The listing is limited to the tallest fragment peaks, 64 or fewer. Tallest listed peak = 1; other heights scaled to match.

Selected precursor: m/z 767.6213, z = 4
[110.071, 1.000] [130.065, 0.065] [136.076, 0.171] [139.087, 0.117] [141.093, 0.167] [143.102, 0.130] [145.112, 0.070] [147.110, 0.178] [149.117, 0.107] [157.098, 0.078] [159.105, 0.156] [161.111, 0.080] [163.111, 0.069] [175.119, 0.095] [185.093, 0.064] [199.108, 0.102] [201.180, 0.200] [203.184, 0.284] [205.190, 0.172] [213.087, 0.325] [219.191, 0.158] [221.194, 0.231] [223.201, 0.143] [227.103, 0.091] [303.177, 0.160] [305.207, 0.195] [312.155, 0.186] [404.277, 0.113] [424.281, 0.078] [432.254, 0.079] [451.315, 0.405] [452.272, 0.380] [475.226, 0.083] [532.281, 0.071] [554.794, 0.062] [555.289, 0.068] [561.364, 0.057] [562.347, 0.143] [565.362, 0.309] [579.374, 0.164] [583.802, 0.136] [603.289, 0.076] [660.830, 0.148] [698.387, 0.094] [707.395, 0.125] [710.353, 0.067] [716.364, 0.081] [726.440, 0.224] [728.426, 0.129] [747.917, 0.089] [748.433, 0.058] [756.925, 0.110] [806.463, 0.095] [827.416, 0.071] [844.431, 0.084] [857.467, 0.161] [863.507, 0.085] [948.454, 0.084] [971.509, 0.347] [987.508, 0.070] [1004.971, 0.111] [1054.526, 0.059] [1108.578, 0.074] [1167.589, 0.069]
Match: (itraq8)-FIYENHPDVFSDSSM(ox)DHFQK(itraq8) (confidence 99%)
Precursor error: -2.7 ppm
Bond coverage: 13 of 19
Species: Sus scrofa
Precursor neutral mass: 3066.456 Da
Order taken from the database: P7-D8, F10-S11, D12-D16
Labelled peaks:
110.071,immonium H
136.076,immonium Y
185.093,int PD-CO
213.087,int PD
312.155,int PDV
424.281,a1+
432.254,y4++
451.315,y1+
452.272,b1+
554.794,b6++
561.364,y2-H2O+
562.347,y2-NH3+
565.362,b2+
579.374,y2+
660.830,b8++
710.353,b9++
726.440,y3+
728.426,b3+
827.416,b11++
857.467,b4+
863.507,y4+
971.509,b5+
1108.578,b6+

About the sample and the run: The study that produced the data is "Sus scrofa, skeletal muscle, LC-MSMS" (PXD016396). Material from Sus scrofa domesticus was analysed. The sample: run type: fraction series; strain: Duroc x Landrace x Large White crossbred; material: longissimus dorsi skeletal muscle; multiplexed diets: control (1.31% lysine), lysine deficiency (0.83% lysine), lysine rescue, pooled reference; fraction: 14. Proteins were cut into peptides with trypsin. Fragmentation was carried out by HCD, with Orbitrap Fusion as the instrument.